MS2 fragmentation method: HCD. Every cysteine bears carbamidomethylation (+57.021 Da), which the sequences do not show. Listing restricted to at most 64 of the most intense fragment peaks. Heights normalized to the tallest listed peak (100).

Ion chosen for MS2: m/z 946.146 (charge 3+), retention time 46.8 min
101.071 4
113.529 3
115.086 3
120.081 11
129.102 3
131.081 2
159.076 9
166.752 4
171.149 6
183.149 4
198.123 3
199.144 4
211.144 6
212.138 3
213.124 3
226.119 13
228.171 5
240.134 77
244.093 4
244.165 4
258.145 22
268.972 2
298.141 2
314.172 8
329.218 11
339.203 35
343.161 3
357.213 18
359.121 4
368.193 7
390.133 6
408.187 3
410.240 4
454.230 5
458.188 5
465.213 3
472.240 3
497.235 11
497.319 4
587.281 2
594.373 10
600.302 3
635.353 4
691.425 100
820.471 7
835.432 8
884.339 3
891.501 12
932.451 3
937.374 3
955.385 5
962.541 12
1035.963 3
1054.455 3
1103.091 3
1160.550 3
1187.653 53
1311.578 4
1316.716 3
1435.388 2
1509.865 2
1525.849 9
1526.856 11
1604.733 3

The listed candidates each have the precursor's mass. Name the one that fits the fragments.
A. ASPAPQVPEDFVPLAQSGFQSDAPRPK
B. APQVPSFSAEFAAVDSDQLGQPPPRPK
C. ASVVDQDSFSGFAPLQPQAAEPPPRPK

Candidate C: ASVVDQDSFSGFAPLQPQAAEPPPRPK.

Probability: 0.99
Fragment ions:
101.071  imm(Q)
120.081  imm(F)
129.102  y1-H2O
131.081  a2
159.076  b2
171.149  internal VV-CO
183.149  internal PL-CO
198.123  internal QP-CO
199.144  internal VV
211.144  internal PL
226.119  internal QP
240.134  b3-H2O
244.093  internal DQ
244.165  y2
258.145  b3
298.141  internal AEP
314.172  internal VVD
329.218  a4
339.203  b4-H2O
343.161  internal VDQ
357.213  b4
359.121  internal DQD
368.193  internal PQAA
410.240  internal APLQ
454.230  b5-H2O
458.188  internal VDQD
472.240  b5
497.235  internal PQAAE
497.319  y4
594.373  y5
600.302  b6
635.353  internal PLQPQA
691.425  y6
820.471  y7
891.501  y8
962.541  y9
1187.653  y11
1311.578  b13
1525.849  y14
1526.856  y14 isotope